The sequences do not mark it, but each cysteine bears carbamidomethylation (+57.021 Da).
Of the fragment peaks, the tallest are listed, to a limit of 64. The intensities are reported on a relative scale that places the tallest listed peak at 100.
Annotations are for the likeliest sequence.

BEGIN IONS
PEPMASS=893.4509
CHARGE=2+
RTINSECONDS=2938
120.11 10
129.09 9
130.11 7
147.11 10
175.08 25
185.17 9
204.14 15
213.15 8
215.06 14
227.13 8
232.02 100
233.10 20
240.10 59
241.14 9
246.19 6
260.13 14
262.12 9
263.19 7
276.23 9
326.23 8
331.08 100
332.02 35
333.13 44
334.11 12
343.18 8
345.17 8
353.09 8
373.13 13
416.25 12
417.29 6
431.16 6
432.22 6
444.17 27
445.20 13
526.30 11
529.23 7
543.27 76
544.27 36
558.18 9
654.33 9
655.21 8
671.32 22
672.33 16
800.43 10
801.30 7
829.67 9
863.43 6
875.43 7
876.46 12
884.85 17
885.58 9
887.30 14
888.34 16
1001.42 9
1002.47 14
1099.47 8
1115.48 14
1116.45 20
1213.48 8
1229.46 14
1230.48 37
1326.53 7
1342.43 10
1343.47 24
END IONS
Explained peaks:
175.08,y1 +R
276.23,y2 +T
333.13,y3 +G
543.27,y5 +PI
800.43,y7 +EQ
887.30,y8 +S
1001.42,y9 +N
558.18,y10^2 +N
1229.46,y11 +N
232.02,b2 +AC
331.08,b3 +V
444.17,b4 +I
526.30,y5-NH3
204.14,a2
416.25,a4
529.23,a5
654.33,y6-NH3 or b6-NH3
671.32,b6 or y6
1115.48,y10 or b10
544.27,y5 isotope
801.30,y7 isotope
Candidate: ACVILNNNSEQPIGTR
Estimated confidence: 0.99
Other possibilities: n/a
Modified residues: only the fixed ones; Calculated mass: 1784.8839 Da; Share of listed intensity explained: 51%; Cleavages seen: 12 of 15; Neutral mass: 1784.887 Da; Residues the ladder does not order: A1-C2, E10-Q11, P12-I13

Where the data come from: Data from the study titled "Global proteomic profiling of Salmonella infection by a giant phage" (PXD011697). The origin of the sample is Salmonella phage SPN3US. Sample conditions: material: cells; medium: M9CA medium with glucose. Protease: trypsin. Acquisition was done on Orbitrap Fusion Lumos. Fragment masses are of low resolution, good to about 0.5 m/z.